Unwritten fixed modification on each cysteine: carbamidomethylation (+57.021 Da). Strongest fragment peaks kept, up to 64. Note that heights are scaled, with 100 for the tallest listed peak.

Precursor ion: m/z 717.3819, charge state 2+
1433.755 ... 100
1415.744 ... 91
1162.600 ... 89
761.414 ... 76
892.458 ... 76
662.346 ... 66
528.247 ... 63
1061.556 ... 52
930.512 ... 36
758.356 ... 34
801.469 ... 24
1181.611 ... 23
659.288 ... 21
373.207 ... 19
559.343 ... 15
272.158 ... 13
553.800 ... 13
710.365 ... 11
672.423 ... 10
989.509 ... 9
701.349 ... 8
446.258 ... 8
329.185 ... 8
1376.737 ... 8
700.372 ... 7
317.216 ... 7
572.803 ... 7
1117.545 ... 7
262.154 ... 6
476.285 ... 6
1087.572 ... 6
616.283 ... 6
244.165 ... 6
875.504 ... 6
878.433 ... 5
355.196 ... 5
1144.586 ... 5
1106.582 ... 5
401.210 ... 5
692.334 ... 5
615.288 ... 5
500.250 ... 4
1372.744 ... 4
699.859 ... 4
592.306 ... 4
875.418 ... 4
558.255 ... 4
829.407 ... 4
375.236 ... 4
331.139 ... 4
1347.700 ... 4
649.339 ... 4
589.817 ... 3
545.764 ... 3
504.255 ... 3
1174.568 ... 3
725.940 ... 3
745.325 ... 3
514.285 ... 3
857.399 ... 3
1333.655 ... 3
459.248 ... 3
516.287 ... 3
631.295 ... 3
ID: GK[hydroxyisobutyryl]TMEEILEGLK
How sure: high
Other possibilities: none
Chemical formula: C62H108N14O22S
Mass error: +0.6 ppm
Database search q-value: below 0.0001
Precursor neutral mass: 1432.749 Da
Annotation:
1433.755 ... 100 "p+"
1415.744 ... 91 "unknown"
1162.600 ... 89 "y10+"
761.414 ... 76 "unknown"
892.458 ... 76 "unknown"
662.346 ... 66 "unknown"
528.247 ... 63 "unknown"
1061.556 ... 52 "y9+"
930.512 ... 36 "y8+"
758.356 ... 34 "unknown"
801.469 ... 24 "y7+"
1181.611 ... 23 "unknown"
659.288 ... 21 "unknown"
373.207 ... 19 "b3+"
559.343 ... 15 "y5+"
272.158 ... 13 "b2+"
553.800 ... 13 "unknown"
710.365 ... 11 "unknown"
672.423 ... 10 "y6+"
989.509 ... 9 "unknown"
701.349 ... 8 "unknown"
446.258 ... 8 "y4+"
329.185 ... 8 "unknown"
1376.737 ... 8 "y11+"
700.372 ... 7 "unknown"
317.216 ... 7 "y3+"
572.803 ... 7 "y10-H2O++"
1117.545 ... 7 "b9+"
262.154 ... 6 "unknown"
476.285 ... 6 "unknown"
1087.572 ... 6 "unknown"
616.283 ... 6 "unknown"
244.165 ... 6 "a2+"
875.504 ... 6 "unknown"
878.433 ... 5 "unknown"
355.196 ... 5 "b3-H2O+"
1144.586 ... 5 "y10-H2O+"
1106.582 ... 5 "unknown"
401.210 ... 5 "unknown"
692.334 ... 5 "unknown"
615.288 ... 5 "b5-H2O+"
500.250 ... 4 "unknown"
1372.744 ... 4 "unknown"
699.859 ... 4 "unknown"
592.306 ... 4 "unknown"
875.418 ... 4 "b7+"
558.255 ... 4 "unknown"
829.407 ... 4 "unknown"
375.236 ... 4 "unknown"
331.139 ... 4 "unknown"
1347.700 ... 4 "unknown"
649.339 ... 4 "unknown"
589.817 ... 3 "unknown"
545.764 ... 3 "unknown"
504.255 ... 3 "b4+"
1174.568 ... 3 "b10+"
725.940 ... 3 "unknown"
745.325 ... 3 "unknown"
514.285 ... 3 "unknown"
857.399 ... 3 "b7-H2O+"
1333.655 ... 3 "unknown"
459.248 ... 3 "unknown"
516.287 ... 3 "unknown"
631.295 ... 3 "unknown"

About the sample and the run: Species of origin: Mus musculus. Recorded for this sample: material: kidney. Digested with trypsin. MS/MS acquired on timsTOF Pro. Where isotope peaks gave a fragment's charge, it was converted to its singly charged m/z.